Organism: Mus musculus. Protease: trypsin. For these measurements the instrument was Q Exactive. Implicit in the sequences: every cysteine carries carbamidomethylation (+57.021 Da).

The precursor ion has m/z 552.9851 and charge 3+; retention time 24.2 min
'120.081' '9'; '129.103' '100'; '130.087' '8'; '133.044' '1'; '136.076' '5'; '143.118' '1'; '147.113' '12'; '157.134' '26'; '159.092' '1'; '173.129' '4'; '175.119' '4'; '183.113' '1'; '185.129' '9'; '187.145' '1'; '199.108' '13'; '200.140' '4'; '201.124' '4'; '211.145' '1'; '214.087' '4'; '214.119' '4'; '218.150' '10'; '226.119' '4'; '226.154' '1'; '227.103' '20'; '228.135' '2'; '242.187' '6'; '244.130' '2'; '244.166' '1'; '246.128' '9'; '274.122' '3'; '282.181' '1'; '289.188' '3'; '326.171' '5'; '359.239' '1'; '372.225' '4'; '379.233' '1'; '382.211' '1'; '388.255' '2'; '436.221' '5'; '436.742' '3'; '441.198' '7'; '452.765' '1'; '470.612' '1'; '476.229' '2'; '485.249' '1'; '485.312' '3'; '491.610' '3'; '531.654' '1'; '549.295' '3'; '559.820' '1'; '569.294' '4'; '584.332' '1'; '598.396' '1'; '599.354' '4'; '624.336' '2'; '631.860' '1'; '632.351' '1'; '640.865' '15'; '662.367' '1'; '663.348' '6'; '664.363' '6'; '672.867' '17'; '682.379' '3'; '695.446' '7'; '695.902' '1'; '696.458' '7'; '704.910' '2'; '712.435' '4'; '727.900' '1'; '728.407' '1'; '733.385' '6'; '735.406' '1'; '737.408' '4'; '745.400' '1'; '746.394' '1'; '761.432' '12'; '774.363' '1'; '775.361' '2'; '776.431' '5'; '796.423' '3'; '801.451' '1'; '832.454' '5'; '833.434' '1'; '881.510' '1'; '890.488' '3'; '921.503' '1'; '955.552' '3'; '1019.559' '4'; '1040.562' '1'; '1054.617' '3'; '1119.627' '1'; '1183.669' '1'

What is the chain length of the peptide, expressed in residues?
15 residues in total.

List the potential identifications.
ALKPEVDKLNIM(ox)AAK (99%)

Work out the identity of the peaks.
129.103 (y(1)-H2O), 130.087 (y(1)-NH3), 147.113 (y(1)), 157.134 (a(2)), 185.129 (b(2)), 200.140 (y(2)-H2O), 201.124 (y(2)-NH3), 218.150 (y(2)), 289.188 (y(3)), 326.171 (internal PEV), 372.225 (y(4)-CH4SO), 436.221 (y(4)), 441.198 (internal PEVD), 452.765 (y(8)²⁺), 485.312 (y(5)-CH4SO), 491.610 (y(13)³⁺), 531.654 (p-CH4SO³⁺), 559.820 (y(10)²⁺), 569.294 (internal PEVDK), 599.354 (y(6)-CH4SO), 624.336 (y(11)²⁺), 640.865 (y(12)-CH4SO²⁺), 663.348 (y(6)), 664.363 (y(12)-NH3²⁺), 672.867 (y(12)²⁺), 682.379 (internal PEVDKL), 712.435 (y(7)-CH4SO), 727.900 (y(13)-H2O²⁺), 728.407 (y(13)-NH3²⁺), 735.406 (b(7)-H2O), 776.431 (y(7)), 881.510 (b(8)), 955.552 (y(9)-CH4SO), 1019.559 (y(9)), 1183.669 (y(11)-CH4SO)